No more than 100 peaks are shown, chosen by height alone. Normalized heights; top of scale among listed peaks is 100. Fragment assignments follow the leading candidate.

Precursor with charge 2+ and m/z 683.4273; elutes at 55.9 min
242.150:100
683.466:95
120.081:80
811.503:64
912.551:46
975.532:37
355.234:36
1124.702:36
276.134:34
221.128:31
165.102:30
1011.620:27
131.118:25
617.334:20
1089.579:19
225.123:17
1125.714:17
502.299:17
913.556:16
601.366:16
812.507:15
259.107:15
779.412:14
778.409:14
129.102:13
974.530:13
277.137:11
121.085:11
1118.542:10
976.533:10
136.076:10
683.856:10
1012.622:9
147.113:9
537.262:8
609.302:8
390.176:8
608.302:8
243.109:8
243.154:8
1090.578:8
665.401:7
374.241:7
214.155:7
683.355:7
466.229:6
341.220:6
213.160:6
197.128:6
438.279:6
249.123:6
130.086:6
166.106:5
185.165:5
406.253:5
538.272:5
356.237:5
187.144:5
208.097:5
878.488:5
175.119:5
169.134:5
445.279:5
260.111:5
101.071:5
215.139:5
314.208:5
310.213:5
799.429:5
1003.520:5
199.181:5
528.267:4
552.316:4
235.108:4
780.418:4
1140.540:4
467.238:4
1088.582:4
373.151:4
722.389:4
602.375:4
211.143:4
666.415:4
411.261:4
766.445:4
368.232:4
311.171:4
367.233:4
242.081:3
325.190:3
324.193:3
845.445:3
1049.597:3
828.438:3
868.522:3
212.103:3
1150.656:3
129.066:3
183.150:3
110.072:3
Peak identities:
- b(2), 242.150
- y(8), 811.503
- y(9), 912.551
- b(3), 355.234
- y(11), 1124.702
- y(10), 1011.620
- b(2)-NH3, 225.123
- y(11) 13C, 1125.714
- y(5), 502.299
- y(9) 13C, 913.556
- y(6), 601.366
- y(8) 13C, 812.507
- y(1)-H2O, 129.102
- y(10) 13C, 1012.622
- y(1), 147.113
- int. GAN, 243.109
- b(2) 13C, 243.154
- y(3), 374.241
- a(2), 214.155
- int. QLV, 341.220
- y(1)-NH3, 130.086
- y(8)²⁺, 406.253
- b(3) 13C, 356.237
- y(4), 445.279
- Imm-Q, 101.071
- int. LVT, 314.208
- int. PIV, 310.213
- int. PIVGAN, 552.316
- int. LVTP, 411.261
- int. PIVG, 367.233
Best match: LQLVTPIVGANIK
Confidence: 99%
Close rivals: none
Formula: C63H112N16O17
Precursor mass error: +0.7 ppm
Bonds covered: 9 of 12
Order taken from the database: L1-Q2, P6-I7, N11-I12

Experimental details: Organism of origin: Maribacter sp. MAR_2009_72. Recorded for this sample: strain: MAR_2009_72 (DSM 29384); material: cells; medium: HaHa_100V with 0.3 g/L casamino acids; treatment: galactose; dose: 2 g/L; time: harvest at OD600 0.25. The protease here was trypsin. Precursors were fragmented using HCD; instrument: Q Exactive HF.